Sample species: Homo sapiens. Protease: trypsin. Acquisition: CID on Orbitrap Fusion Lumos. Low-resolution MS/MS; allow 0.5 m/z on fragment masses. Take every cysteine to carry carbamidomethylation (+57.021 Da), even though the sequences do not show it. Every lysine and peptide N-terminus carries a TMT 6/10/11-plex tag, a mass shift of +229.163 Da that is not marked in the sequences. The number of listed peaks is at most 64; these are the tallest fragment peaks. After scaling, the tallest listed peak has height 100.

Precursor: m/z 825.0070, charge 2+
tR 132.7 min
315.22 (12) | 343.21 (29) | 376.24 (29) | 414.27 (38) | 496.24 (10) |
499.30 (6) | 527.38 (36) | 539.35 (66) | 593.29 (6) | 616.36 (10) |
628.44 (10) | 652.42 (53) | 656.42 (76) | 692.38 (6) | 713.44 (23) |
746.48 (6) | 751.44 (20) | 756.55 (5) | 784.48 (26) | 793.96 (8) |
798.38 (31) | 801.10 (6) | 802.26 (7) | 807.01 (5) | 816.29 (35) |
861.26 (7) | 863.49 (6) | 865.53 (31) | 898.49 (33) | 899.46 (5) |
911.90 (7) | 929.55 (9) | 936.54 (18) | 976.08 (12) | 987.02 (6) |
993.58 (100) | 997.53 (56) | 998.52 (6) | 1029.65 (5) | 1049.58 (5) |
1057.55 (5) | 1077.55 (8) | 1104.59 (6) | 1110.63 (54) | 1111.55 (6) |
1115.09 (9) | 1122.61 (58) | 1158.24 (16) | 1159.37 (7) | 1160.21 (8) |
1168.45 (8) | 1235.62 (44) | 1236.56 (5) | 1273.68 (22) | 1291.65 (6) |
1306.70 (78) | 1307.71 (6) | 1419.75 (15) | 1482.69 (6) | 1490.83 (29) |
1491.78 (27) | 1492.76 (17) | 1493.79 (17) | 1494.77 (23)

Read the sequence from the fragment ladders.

For precursor m/z 825.0070 and charge 2+: neutral mass 1647.999 Da.

Reading from the C-terminal end, the y series starts at water plus a proton (19.018):
y1 376.24: +357.22 = K(+229.16)
y2 539.35: +163.11 = Y
y3 652.42: +113.07 = L/I
y4 751.44: +99.02 = V
y5 865.53: +114.09 = N
y6 936.54: +71.01 = A
y7 993.58: +57.04 = G
y8 1122.61: +129.03 = E
y9 1235.62: +113.01 = L/I
y10 1306.70: +71.08 = A
Gap between the last y ion and the whole peptide (MH+): 342.31 = L/I with the terminal +229.16

Stepping through the b ions from the N-terminus, beginning from a proton (1.007):
b1 343.21: +342.20 = L/I with the terminal +229.16
b2 414.27: +71.06 = A
b3 527.38: +113.11 = L/I
b4 656.42: +129.04 = E
b5 713.44: +57.02 = G
b6 784.48: +71.04 = A
b7 898.49: +114.01 = N
b8 997.53: +99.04 = V
b9 1110.63: +113.10 = L/I
b10 1273.68: +163.05 = Y
Between the last b ion and the whole peptide (MH+ - H2O): 357.32 = K(+229.16)

Calculated mass 1647.997 Da; matched peptide IALEGANVIYK. These steps cannot tell L from I.

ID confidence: almost certain, 99%
Assigned peaks:
a1: 315.22
b1: 343.21
y1: 376.24
b2: 414.27
a3: 499.30
b3: 527.38
y2: 539.35
a4: 628.44
y3: 652.42
b4: 656.42
b5: 713.44
y4: 751.44
a6: 756.55
b6: 784.48
precursor-H2O²⁺: 816.29
y5: 865.53
b7: 898.49
b7 isotope: 899.46
y6: 936.54
y7: 993.58
b8: 997.53
b8 isotope: 998.52
y8-H2O: 1104.59
b9: 1110.63
b9 isotope: 1111.55
y8: 1122.61
y9: 1235.62
y9 isotope: 1236.56
b10: 1273.68
y10: 1306.70
y10 isotope: 1307.71